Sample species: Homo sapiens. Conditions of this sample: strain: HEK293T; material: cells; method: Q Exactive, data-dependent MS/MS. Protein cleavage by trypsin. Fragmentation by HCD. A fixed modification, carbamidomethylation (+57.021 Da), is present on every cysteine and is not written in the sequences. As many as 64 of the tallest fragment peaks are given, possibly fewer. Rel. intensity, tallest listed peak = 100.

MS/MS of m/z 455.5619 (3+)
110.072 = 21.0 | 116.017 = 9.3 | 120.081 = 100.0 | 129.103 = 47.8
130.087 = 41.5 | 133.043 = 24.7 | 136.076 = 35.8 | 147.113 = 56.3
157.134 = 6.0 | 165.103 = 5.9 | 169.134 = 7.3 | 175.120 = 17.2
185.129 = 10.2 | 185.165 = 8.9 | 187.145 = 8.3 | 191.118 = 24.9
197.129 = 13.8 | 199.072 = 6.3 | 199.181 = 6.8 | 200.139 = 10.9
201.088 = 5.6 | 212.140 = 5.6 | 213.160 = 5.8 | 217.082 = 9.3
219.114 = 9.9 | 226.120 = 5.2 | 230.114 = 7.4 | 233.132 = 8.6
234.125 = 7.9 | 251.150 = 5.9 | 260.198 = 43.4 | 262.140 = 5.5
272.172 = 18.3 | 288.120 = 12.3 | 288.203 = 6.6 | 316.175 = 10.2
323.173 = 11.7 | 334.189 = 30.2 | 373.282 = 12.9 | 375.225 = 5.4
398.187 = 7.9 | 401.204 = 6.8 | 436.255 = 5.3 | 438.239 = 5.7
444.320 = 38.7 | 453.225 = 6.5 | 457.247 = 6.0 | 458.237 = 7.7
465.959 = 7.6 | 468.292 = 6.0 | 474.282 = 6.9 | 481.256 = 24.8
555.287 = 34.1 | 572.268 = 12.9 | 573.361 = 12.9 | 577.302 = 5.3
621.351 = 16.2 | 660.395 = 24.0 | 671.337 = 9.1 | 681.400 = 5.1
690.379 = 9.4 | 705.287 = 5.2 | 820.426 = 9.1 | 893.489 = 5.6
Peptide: M(ox)IHFCSEALLK
P(correct): 0.99
Molecular formula: C60H97N15O17S2
Error: +0.8 ppm
Explained intensity: 61%
Backbone bonds with an ion: 8 of 10
Protein: E3 ubiquitin-protein ligase HECTD1 (HECTD1, Q9ULT8)
Stretches of unproven order: M1-H3
Interpreted peaks: 120.081 [imm. F]; 147.113 [y1]; 129.103 [y1-H2O]; 260.198 [y2]; 130.087 [y1-NH3]; 444.320 [y4]; 334.189 [b3-CH4SO]; 481.256 [b4-CH4SO]; 133.043 [imm. C(cam)]; 660.395 [y6]; 110.072 [imm. H]; 197.129 [b2-CH4SO]; 373.282 [y3]; 573.361 [y5]; 288.120 [internal-SEA]; 185.129 [internal-AL]; 217.082 [internal-SE]; 820.426 [y7]; 233.132 [a2]; 187.145 [y3²⁺]; 398.187 [b3]; 401.204 [internal-SEAL]; 199.072 [internal-SE-H2O]; 157.134 [internal-AL-CO]; 251.150 [internal-IH]; 201.088 [internal-EA]; 705.287 [b5]